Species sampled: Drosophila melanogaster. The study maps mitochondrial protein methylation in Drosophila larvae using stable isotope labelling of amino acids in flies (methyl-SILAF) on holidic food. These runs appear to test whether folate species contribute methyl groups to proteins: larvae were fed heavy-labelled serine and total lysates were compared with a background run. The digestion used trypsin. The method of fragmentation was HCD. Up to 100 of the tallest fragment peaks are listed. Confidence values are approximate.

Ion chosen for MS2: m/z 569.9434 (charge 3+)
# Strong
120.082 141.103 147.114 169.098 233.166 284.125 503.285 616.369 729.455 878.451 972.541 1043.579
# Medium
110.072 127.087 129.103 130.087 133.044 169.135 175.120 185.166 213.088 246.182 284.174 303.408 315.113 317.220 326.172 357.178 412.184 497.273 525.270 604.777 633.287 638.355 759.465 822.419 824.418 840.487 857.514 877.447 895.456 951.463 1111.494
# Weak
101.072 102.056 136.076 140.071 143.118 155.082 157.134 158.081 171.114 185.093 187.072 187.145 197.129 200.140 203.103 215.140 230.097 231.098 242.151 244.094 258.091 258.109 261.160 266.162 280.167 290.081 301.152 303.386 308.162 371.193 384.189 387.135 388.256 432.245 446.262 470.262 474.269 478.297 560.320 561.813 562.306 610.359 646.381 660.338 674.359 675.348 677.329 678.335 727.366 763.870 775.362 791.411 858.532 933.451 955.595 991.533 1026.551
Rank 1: ETLVGPC[Carbamidomethyl]EFDYLHK (prob. 0.99)
Modifications: carbamidomethylation on C7 | Molecular formula: C77H114N18O24S | Error: +6.4 ppm | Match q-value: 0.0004 | Protein match: Elongation factor G, mitochondrial (mEFG1, Q9VM33) | Taxon: Drosophila melanogaster | Measured neutral mass: 1706.808 Da | Order taken from the database: E1-T2, L3-V4, Y11-L12
Explained peaks: a1 = 102.056, imm H = 110.072, imm F = 120.082, y1-H2O = 129.103, y1-NH3 = 130.087, imm C(cam) = 133.044, imm Y = 136.076, y1 = 147.114, a2 = 203.103, b2-H2O = 213.088, b2 = 231.098, y2-H2O = 266.162, y2 = 284.174, internal-GPC[Carbamidomethyl] = 315.113, b3-H2O = 326.172, internal-PC[Carbamidomethyl]E = 387.135, y4 = 560.320, y9^2+ = 604.777, y10^2+ = 633.287, y5 = 675.348, y6 = 822.419, y7-H2O = 933.451, y7 = 951.463, y8 = 1111.494